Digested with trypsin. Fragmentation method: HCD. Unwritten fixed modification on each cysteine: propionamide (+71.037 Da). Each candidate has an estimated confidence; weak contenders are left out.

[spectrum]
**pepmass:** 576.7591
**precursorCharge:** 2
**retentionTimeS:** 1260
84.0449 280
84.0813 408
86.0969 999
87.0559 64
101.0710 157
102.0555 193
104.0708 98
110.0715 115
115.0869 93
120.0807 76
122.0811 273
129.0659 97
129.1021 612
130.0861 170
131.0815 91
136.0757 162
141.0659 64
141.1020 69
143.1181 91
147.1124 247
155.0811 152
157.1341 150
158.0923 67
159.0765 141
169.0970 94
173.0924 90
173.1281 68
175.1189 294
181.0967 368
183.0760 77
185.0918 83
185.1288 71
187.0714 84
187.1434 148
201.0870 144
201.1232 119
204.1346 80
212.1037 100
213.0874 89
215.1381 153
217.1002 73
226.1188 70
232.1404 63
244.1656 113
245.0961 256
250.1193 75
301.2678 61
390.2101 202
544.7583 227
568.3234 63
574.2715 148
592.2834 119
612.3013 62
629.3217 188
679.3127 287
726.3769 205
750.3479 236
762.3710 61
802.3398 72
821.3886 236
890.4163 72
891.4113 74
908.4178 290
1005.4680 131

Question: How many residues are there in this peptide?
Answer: 11 residues.

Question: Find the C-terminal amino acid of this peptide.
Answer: Arginine (R).

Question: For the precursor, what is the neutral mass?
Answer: Result 1151.504 Da; calc: (m/z − 1.00728) × 2.

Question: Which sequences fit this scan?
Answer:
1. M(+15.99)PSAASW(+15.99)GTGR | probable

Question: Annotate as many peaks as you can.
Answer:
mz,ion
175.1189,y1
232.1404,y2
390.2101,y4
592.2834,y5
679.3127,y6
750.3479,y7
821.3886,y8
908.4178,y9
1005.4680,y10
245.0961,b2
158.0923,y1-NH3
574.2715,y5-H2O
890.4163,y9-H2O
891.4113,y9-NH3
181.0967,b2-CH4SO
217.1002,a2
544.7583,prec-CH4SO++